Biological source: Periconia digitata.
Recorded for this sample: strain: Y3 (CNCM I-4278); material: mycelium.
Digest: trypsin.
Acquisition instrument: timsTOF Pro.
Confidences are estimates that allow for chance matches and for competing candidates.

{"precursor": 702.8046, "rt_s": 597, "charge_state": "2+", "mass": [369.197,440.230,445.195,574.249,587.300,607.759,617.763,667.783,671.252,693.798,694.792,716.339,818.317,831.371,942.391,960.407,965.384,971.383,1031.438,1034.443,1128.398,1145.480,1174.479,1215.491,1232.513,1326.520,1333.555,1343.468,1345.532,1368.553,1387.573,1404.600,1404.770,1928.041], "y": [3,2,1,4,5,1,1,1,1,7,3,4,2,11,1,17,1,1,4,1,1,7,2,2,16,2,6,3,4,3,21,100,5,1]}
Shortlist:
1. ATSNAEDEFAHGR, probability 99%
Chemical formula: C57H85N19O23 | Theoretical neutral mass: 1403.6066 Da | Mass error: -8.5 ppm | Intensity explained: 80% | Bond coverage: 10 of 12 | Stretches of unproven order: H11-R13
Annotation: 369.197 = y3, 440.230 = y4, 587.300 = y5, 716.339 = y6, 831.371 = y7, 960.407 = y8, 1031.438 = y9, 1145.480 = y10, 1232.513 = y11, 1333.555 = y12, 445.195 = b5, 574.249 = b6, 818.317 = b8, 965.384 = b9, 942.391 = y8-H2O, 1215.491 = y11-NH3, 607.759 = y11-H2O²⁺, 671.252 = b7-H2O, 693.798 = precursor-H2O²⁺, 1404.600 = precursor